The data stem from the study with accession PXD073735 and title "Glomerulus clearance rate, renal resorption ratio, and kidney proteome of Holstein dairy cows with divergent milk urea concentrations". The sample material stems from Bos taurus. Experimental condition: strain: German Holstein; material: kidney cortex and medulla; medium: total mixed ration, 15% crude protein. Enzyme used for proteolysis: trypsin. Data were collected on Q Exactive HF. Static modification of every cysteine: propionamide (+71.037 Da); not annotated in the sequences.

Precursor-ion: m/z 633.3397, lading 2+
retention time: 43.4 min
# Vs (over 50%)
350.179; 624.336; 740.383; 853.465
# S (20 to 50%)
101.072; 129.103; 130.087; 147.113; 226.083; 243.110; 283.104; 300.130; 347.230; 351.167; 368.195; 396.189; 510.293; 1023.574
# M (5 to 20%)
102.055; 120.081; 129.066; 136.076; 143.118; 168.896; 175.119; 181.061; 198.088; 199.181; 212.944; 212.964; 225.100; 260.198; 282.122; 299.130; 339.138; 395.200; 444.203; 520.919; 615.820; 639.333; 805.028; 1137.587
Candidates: {"QNGIITEYSIK": "99%"}
Monoisotopic mass: 1264.6663 Da
Error: -1.2 ppm
Bond coverage: 9 of 10
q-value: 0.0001
Protein: Receptor-type tyrosine-protein phosphatase delta (PTPRD, A0A3Q1LUB1)
Position in protein: 638-648
Taxon: Bos taurus
Neutral mass: 1264.665 Da
Stretches of unproven order: Q1-N2
Annotation:
a1+ 101.072
Imm-E 102.055
y1-H2O+ 129.103
y1-NH3+ 130.087
Imm-Y 136.076
y1+ 147.113
b2-H2O+ 225.100
b2-NH3+ 226.083
b2+ 243.110
y2+ 260.198
b3-H2O+ 282.122
b3-NH3+ 283.104
b3+ 300.130
y3+ 347.230
b4-H2O+ 395.200
b4-NH3+ 396.189
y4+ 510.293
precursor-H2O++ 624.336
y5+ 639.333
y6+ 740.383
y7+ 853.465
y9+ 1023.574